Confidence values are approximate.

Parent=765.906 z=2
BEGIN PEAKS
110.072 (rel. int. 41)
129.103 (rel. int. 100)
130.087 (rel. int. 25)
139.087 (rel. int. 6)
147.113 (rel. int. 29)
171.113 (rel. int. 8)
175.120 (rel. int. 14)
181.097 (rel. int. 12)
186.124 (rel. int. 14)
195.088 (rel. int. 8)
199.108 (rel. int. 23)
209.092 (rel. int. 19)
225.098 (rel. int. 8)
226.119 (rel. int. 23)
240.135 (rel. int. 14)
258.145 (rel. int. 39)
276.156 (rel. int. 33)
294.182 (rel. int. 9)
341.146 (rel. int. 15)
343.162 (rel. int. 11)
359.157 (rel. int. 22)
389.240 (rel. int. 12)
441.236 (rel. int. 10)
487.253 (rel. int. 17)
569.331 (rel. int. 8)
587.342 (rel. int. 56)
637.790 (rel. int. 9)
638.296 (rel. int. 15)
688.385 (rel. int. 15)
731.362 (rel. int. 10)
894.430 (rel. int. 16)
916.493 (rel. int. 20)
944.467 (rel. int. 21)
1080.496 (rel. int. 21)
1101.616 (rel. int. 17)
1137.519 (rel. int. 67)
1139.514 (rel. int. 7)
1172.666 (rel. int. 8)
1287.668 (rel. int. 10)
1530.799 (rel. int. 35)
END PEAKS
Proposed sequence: DKDAGKDLTPTIEK
Conf.: very high, 99%
Elemental formula: C65H111N17O25
Calculated mass: 1529.7937 Da
Explained intensity: 65%
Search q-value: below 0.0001
Matched peaks:
y1: 147.113
y2: 276.156
y3: 389.240
y5: 587.342
y6: 688.385
y8: 916.493
y10: 1101.616
y11: 1172.666
y12: 1287.668
b3: 359.157
b9: 944.467
y1-H2O: 129.103
y1-NH3: 130.087
y2-H2O: 258.145
y5-H2O: 569.331
b2-H2O: 226.119
b3-H2O: 341.146
p: 1530.799
internal-TP-CO: 171.113
internal-TP-H2O: 181.097
internal-GK: 186.124
internal-TP: 199.108
internal-PTIE: 441.236

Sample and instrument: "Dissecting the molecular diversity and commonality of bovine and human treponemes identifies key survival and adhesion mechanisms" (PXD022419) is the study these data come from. Conditions of this sample: material: cell pellet. Digestion enzyme: trypsin. Instrument of acquisition: Q Exactive.